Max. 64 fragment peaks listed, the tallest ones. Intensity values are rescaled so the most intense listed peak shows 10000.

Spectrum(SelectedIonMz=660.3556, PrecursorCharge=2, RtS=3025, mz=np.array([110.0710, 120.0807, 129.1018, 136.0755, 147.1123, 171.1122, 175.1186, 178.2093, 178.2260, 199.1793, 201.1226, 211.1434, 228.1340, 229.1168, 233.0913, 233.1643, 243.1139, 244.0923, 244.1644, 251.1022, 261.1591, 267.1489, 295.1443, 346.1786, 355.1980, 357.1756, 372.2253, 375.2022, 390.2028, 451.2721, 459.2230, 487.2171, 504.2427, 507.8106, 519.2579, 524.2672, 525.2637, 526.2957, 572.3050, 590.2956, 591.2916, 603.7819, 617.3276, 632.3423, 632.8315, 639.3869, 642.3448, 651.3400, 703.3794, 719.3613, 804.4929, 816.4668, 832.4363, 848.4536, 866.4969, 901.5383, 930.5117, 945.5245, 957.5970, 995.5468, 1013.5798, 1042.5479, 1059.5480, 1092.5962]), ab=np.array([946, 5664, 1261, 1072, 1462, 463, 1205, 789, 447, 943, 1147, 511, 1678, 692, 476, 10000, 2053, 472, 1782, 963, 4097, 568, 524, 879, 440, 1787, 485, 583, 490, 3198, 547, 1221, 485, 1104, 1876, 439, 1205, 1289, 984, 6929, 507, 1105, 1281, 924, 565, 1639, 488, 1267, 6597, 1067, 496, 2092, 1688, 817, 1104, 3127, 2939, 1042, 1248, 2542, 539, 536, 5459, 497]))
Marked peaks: 147.1123 (y1 +K); 244.1644 (y2 +P); 372.2253 (y3 +Q); 519.2579 (y4 +M(+15.99)); 590.2956 (y5 +A); 703.3794 (y6 +I); 816.4668 (y7 +L); 930.5117 (y8 +N); 1059.5480 (y9 +E); 261.1591 (b2 +FI); 390.2028 (b3 +E); 504.2427 (b4 +N); 617.3276 (b5 +L); 129.1018 (y1-H2O); 355.1980 (y3-NH3); 526.2957 (y5-CH4SO); 639.3869 (y6-CH4SO); 866.4969 (y8-CH4SO); 995.5468 (y9-CH4SO); 487.2171 (b4-NH3); 233.1643 (a2); 228.1340 (internal-NL); 244.0923 (internal-EN); 357.1756 (internal-IEN); 120.0807 (immonium F); 591.2916 (y5 isotope)
Best match: FIENLIAM(+15.99)QPK
Match confidence: secure, 99%
Not ruled out: none found
Elemental formula: C60H98N14O17S
Theoretical neutral mass: 1318.6955 Da

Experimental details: Sample conditions: run type: standard; material: synthetic tryptic peptide pool. Run on Orbitrap Fusion ETD, fragmented with HCD. Sample: chemically synthesised peptides.